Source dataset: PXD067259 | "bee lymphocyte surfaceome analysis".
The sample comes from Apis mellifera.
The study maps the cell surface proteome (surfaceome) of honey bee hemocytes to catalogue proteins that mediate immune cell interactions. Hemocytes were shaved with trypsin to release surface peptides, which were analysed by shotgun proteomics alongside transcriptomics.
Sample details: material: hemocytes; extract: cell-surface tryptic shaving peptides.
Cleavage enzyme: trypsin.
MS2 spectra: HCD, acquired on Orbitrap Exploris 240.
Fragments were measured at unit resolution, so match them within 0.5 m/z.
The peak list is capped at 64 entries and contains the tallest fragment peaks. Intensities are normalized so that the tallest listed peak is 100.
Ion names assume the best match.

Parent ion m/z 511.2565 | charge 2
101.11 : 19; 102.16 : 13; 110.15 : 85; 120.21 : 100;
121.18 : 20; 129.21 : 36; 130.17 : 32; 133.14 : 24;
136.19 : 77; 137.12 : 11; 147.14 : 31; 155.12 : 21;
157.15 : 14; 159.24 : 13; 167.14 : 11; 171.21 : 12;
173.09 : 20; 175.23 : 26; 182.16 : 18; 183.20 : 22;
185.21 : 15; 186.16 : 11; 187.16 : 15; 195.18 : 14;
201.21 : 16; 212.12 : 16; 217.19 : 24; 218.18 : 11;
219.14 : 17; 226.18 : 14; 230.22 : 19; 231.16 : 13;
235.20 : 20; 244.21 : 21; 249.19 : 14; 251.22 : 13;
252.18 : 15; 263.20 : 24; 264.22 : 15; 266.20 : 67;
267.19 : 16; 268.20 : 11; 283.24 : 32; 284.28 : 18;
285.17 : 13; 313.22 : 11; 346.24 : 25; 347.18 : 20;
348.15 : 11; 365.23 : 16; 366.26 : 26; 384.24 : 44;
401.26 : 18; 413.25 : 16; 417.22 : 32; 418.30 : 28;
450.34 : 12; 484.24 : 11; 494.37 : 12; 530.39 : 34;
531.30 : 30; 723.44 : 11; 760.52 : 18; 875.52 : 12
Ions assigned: y1 +R = 175.23; y4 +AGN = 417.22; y5 +I = 530.39; b2 +FD = 263.20; y1-18 = 157.15; a2 = 235.20; y3 or b3-18 = 346.24
Candidate peptides:
* FDTQIAGNR (prob. 90%)
Precursor mass error: -0.4 ppm
Share of listed intensity explained: 12%
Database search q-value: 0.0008
Measured neutral mass: 1020.498 Da
Order not shown by the fragments: F1-D2, T3-Q4, A6-N8